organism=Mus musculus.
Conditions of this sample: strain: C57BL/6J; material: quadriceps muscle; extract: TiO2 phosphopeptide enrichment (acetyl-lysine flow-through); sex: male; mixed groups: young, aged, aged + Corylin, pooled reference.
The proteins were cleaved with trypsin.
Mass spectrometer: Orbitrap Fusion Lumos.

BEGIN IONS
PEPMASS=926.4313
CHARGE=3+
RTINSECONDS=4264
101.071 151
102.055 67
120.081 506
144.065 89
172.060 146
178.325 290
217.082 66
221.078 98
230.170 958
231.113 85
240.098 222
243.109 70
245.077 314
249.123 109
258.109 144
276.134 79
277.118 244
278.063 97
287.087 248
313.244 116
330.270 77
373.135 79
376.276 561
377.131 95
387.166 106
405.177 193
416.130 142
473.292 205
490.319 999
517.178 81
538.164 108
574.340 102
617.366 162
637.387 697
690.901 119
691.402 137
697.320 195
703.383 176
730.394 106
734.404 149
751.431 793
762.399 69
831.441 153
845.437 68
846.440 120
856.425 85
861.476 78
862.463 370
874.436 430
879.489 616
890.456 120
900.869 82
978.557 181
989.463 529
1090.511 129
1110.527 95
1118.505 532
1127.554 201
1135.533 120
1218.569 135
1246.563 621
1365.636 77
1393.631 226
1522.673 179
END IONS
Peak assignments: immonium Q 101.071, immonium E 102.055, immonium F 120.081, internal-DE-CO 217.082, cleaved tag 230.170, internal-EQ-H2O 240.098, internal-QN 243.109, internal-DE 245.077, internal-FE-CO 249.123, internal-EQ 258.109, internal-QF 276.134, internal-FE 277.118, internal-QC(mmts) 278.063, internal-DEQ 373.135, y1 376.276, internal-QC(mmts)V 377.131, internal-EQF-H2O 387.166, internal-EQF 405.177, y2-NH3 473.292, y2 490.319, y3 637.387, b9 2+ 697.320, y4-NH3 734.404, y4 751.431, a5 846.440, b5-H2O 856.425, y5-NH3 862.463, b5 874.436, y5 879.489, y6 978.557, b6 989.463, a7 1090.511, y7-NH3 1110.527, b7 1118.505, y7 1127.554, a8 1218.569, b8 1246.563, a9 1365.636, b9 1393.631, b10 1522.673
Top candidate: (tmt)-ADETK(succ)DEQFEQC(mmts)VQNFNK(tmt)
Confidence: probable
Also possible: none close
Mods: a TMT 6/10/11-plex tag on the N-terminus, succinylation on K5, methylthio (MMTS) blocking on C12 and a TMT 6/10/11-plex tag on K18
Theoretical neutral mass: 2776.2726 Da
Precursor mass error: -0.2 ppm
Share of listed intensity explained: 80%
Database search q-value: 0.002
Protein: Myc box-dependent-interacting protein 1 (Bin1, O08539)
Residues: 36-53
Species: Mus musculus
Order not shown by the fragments: A1-K5